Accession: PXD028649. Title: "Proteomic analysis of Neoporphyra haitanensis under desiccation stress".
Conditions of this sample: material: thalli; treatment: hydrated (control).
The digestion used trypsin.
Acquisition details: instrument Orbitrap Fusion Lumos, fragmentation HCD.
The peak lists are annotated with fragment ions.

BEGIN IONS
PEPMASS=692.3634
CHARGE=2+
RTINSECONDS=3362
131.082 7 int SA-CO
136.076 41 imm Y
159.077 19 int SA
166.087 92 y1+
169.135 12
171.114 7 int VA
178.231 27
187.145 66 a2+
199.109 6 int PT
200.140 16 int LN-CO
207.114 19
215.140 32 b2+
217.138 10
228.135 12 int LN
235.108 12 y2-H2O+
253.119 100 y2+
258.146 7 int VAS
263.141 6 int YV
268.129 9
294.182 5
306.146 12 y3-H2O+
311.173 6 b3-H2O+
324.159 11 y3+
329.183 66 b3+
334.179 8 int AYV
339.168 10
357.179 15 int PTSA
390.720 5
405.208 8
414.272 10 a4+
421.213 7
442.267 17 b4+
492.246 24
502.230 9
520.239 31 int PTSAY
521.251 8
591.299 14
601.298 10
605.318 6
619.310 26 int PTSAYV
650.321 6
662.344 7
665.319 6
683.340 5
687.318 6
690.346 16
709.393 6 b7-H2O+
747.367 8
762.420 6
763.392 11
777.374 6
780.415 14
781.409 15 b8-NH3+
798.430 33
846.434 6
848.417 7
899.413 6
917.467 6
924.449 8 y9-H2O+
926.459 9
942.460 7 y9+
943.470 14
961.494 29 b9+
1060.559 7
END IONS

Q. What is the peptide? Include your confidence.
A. TLNLPTSAYVASF [0.99]

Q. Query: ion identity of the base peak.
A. The peak at m/z 253.119 is assigned to y2+, which represents the last 2 residues (SF), charge 1+.